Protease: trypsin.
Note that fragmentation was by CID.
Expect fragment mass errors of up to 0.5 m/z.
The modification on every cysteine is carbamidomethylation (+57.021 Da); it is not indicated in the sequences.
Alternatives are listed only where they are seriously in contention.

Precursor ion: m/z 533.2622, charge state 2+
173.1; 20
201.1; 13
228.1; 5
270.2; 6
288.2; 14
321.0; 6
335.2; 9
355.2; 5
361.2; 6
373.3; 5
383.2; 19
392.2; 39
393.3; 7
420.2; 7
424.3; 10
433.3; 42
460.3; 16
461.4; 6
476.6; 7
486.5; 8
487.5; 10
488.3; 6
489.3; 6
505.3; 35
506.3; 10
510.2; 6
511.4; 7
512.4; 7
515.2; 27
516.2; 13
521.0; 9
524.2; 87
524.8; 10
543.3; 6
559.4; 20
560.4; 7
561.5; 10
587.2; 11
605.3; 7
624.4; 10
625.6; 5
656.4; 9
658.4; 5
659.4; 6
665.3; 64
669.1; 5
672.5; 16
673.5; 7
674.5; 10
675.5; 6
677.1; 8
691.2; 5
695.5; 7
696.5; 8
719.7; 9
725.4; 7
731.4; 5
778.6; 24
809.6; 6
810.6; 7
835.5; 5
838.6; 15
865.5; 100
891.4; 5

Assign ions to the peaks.
m/z 335.2: y2 +CR
m/z 392.2: y3 +G
m/z 505.3: y4 +L
m/z 665.3: y5 +C
m/z 778.6: y6 +L
m/z 865.5: y7 +S
m/z 433.3: y7 2+
m/z 201.1: b2 +SL
m/z 288.2: b3 +S
m/z 674.5: b6 +LCL
m/z 731.4: b7 +G
m/z 891.4: b8 +C
m/z 424.3: y7-H2O 2+
m/z 270.2: b3-H2O
m/z 383.2: b4-H2O
m/z 543.3: b5-H2O
m/z 656.4: b6-H2O
m/z 173.1: a2
m/z 373.3: a4
m/z 524.2: p-H2O 2+
m/z 393.3: y3 M+1
m/z 506.3: y4 M+1

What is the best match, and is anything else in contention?
SLSLCLGCR
Probability: 99%

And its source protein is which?
Probable glycolate oxidase iron-sulfur subunit (glcF, P94534), residues 74 to 82.

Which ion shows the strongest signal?
m/z 865.5, ion y7, the last 7 residues (SLCLGCR), charge 1+.

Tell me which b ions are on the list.
b2, b3, b6, b7 and b8.